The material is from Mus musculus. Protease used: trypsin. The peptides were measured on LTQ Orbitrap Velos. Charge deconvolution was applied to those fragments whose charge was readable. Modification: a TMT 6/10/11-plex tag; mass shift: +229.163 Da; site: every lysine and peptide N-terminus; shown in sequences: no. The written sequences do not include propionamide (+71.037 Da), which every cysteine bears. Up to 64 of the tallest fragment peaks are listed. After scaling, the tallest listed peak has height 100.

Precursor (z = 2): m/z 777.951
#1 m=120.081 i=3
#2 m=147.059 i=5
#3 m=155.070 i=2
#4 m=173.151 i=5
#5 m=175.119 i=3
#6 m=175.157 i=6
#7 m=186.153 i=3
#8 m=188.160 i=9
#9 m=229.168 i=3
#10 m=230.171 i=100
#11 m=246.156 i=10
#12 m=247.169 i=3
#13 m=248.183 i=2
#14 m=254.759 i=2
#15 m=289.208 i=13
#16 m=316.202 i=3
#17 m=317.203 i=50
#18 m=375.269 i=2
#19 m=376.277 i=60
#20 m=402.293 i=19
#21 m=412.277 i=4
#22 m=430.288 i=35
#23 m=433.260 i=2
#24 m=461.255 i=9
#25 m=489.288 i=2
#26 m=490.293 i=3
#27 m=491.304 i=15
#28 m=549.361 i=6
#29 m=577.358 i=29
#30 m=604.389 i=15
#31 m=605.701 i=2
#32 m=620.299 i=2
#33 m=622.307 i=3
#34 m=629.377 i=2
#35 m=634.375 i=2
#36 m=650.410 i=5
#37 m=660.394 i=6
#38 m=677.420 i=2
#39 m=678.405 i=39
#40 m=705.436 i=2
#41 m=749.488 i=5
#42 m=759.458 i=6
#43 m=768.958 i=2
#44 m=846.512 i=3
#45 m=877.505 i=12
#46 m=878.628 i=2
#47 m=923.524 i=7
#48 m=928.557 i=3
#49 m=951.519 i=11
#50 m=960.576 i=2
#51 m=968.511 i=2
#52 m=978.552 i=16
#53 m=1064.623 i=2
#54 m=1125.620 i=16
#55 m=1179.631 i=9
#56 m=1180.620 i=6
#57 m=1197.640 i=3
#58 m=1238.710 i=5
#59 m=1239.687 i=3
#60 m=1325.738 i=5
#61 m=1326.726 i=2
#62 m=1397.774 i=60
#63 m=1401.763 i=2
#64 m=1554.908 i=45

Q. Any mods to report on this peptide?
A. No modification to report.

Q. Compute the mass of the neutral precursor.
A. 1553.887 Da [(m/z − 1.00728) × 2].

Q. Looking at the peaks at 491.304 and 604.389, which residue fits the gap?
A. For a gap of 113.085, the match is leucine or isoleucine (L/I), with residue mass 113.084.

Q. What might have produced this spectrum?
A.
1) SIFTVCLDK - near certain, 99%

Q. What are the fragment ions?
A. Imm-F 120.081 | intact tag 230.171 | a1 289.208 | b1 317.203 | y1 376.277 | a2 402.293 | b2-H2O 412.277 | b2 430.288 | y2 491.304 | a3 549.361 | b3 577.358 | y3 604.389 | a4 650.410 | b4-H2O 660.394 | b4 678.405 | b5-H2O 759.458 | y5 877.505 | a6 923.524 | b6 951.519 | y6 978.552 | y7 1125.620 | b8 1179.631 | y8 1238.710 | precursor 1554.908

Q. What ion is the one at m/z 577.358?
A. Peak m/z 577.358 -> b3: the first 3 residues (SIF), charge 1+.

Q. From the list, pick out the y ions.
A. y1, y2, y3, y5, y6, y7 and y8.

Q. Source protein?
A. Carnitine O-acetyltransferase (Crat, P47934), residues 282 to 290.